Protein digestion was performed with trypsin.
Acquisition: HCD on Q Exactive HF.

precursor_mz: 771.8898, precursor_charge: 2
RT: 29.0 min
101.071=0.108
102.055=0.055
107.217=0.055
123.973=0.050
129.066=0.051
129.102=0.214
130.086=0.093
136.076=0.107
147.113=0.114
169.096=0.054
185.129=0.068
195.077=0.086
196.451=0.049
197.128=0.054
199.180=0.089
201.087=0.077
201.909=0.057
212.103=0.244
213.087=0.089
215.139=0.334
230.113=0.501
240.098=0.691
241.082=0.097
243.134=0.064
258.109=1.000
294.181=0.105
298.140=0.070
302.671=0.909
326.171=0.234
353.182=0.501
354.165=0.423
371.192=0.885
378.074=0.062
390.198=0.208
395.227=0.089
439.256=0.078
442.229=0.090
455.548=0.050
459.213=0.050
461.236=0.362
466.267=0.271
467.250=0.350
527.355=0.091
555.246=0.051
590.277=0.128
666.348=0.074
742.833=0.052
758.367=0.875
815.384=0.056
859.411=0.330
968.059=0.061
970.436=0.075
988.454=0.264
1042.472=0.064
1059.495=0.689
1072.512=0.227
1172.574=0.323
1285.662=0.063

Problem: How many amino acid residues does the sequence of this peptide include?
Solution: The peptide has 14 residues.

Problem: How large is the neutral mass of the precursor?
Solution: 1541.765 Da. Working: subtract the proton mass 1.00728 from the m/z, then multiply by 2.

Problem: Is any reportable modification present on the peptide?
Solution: None.

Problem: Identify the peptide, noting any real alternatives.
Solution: QEIIAETPAEANEK
Estimated probability: 99%

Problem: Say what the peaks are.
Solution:
101.071 a1
102.055 E immonium
129.102 y1-H2O
130.086 y1-NH3
147.113 y1
169.096 internal PA
185.129 internal IA
201.087 internal AE
215.139 internal EI-CO
230.113 a2
240.098 b2-H2O
241.082 b2-NH3
243.134 internal EI
258.109 b2
298.140 internal PAE
353.182 b3-H2O
354.165 b3-NH3
371.192 b3
390.198 y3
461.236 y4
466.267 b4-H2O
467.250 b4-NH3
590.277 y5
666.348 b6-H2O
758.367 y7
859.411 y8
988.454 y9
1042.472 y10-NH3
1059.495 y10
1172.574 y11
1285.662 y12

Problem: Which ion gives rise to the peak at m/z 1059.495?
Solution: Ion: y10. m/z: 1059.495. Corresponds to the last 10 residues (AETPAEANEK), charge 1+.

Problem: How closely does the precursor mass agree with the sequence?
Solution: Error +5.0 ppm vs. calculated m/z 771.8859.